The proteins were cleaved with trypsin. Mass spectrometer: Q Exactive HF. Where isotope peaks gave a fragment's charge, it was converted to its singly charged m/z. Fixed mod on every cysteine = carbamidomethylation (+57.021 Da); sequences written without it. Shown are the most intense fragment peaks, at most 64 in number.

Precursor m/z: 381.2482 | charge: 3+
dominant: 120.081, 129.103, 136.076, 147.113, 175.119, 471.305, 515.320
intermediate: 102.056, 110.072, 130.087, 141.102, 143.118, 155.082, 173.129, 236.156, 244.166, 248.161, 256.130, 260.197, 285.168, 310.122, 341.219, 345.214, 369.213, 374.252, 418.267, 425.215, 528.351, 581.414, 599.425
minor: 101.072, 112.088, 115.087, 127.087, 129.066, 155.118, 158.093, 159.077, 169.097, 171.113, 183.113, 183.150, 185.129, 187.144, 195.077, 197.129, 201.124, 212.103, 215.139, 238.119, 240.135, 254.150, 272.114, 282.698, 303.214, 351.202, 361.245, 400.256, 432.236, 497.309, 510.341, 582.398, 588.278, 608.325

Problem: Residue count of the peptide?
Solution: Its length is 11 residues.

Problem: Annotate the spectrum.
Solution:
147.11: y1+ +K
260.20: y2+ +L
361.25: y3+ +T
418.27: y4+ +G
515.32: y5+ +P
129.10: b2++ +KK
528.35: b5+ +VAT
130.09: y1-NH3+
400.26: y4-H2O+
201.12: y4-NH3++
497.31: y5-H2O+
510.34: b5-H2O+
238.12: int. PGT-H2O
254.15: int. VPG
256.13: int. PGT
369.21: int. ATVP

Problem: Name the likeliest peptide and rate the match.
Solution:
1) KKVATVPGTLK - very high

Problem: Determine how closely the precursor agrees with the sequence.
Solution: The m/z should be 381.2483 in theory, so the error is -0.2 ppm.

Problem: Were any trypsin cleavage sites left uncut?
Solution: 2, C-terminal to K1 and K2.

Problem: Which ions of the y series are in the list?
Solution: y1, y2, y3, y4 and y5.

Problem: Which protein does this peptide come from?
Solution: Large ribosomal subunit protein uL30 (Rpl7, P14148), residues 9 to 19.